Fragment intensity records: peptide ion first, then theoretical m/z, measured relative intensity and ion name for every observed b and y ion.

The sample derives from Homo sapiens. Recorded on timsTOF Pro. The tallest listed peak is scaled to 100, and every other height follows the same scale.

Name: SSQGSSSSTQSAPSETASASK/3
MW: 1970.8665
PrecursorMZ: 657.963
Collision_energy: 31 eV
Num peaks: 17
303.130 50 b3
360.151 27 b4
392.214 29 y4
439.217 100 y9++
447.183 62 b5
463.251 84 y5
474.735 49 y10++
534.215 46 b6
564.299 56 y6
693.341 21 y7
780.373 37 y8
809.327 39 b9
877.426 54 y9
937.386 16 b10
948.463 54 y10
1024.418 47 b11
1035.495 6 y11

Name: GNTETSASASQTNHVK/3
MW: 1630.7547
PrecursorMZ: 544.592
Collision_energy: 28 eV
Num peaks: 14
402.162 38 b4
407.214 66 y7++
486.249 48 y9++
497.283 31 y4
521.767 59 y10++
565.283 49 y11++
598.331 36 y5
615.807 100 y12++
680.329 28 y13++
726.389 53 y6
748.311 22 b8
813.421 25 y7
884.458 50 y8
971.490 31 y9

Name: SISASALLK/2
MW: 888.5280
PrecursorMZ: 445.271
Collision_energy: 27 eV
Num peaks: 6
260.197 100 y2
373.281 54 y3
444.318 39 y4
531.350 98 y5
602.387 55 y6
689.419 52 y7